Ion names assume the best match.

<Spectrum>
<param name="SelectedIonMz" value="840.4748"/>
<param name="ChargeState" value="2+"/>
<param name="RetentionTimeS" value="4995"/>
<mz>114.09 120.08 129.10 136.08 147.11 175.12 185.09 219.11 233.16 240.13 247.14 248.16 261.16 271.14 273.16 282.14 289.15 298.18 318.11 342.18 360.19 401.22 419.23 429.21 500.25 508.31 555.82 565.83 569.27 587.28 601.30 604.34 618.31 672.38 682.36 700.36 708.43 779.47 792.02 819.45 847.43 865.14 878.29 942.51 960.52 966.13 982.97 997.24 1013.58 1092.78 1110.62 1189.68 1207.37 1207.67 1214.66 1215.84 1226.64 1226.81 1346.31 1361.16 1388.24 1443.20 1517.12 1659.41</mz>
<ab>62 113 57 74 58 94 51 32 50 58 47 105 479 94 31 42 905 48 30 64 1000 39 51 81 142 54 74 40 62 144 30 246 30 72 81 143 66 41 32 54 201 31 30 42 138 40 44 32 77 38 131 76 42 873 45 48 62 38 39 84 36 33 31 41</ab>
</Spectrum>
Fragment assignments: 360.19 = b3 | 289.15 = b2 | 1207.67 = y11 | 261.16 = a2 | 604.34 = y11^2 | 587.28 = PPSFAS internal | 500.25 = PPSFA internal | 1110.62 = y10 | 120.08 = Imm-F | 248.16 = y2 | 271.14 = b2-H2O | 429.21 = PPSF internal | 1013.58 = y9 | 555.82 = y10^2 | 708.43 = y6 | 342.18 = b3-H2O | 114.09 = a1 | 147.11 = y1 | 129.10 = y1-H2O | 508.31 = y4 | 185.09 = PS internal | 419.23 = FASI internal | 282.14 = PPS internal | 779.47 = y7 | 219.11 = FA internal
Peptide call: (ac)-VFAIPPSFASIFLTK
Certainty: confident
Not ruled out: none close
PTMs: acetylation on the N-terminus
Theoretical neutral mass: 1678.9334 Da
Mass error: +1.0 ppm
Matched intensity: 70%
Observed mass: 1678.935 Da
Residues the ladder does not order: V1-F2, S7-F8, S10-I11, F12-L13

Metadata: The specimen is from Homo sapiens. Conditions of this sample: clinical group: histologically normal; time: adult; material: rectum; extract: SDS-PAGE gel protein fractionation; method: gel fractionation, LTQ Orbitrap Elite; fraction: 13. Cleavage enzyme: trypsin. Spectra were acquired by HCD fragmentation.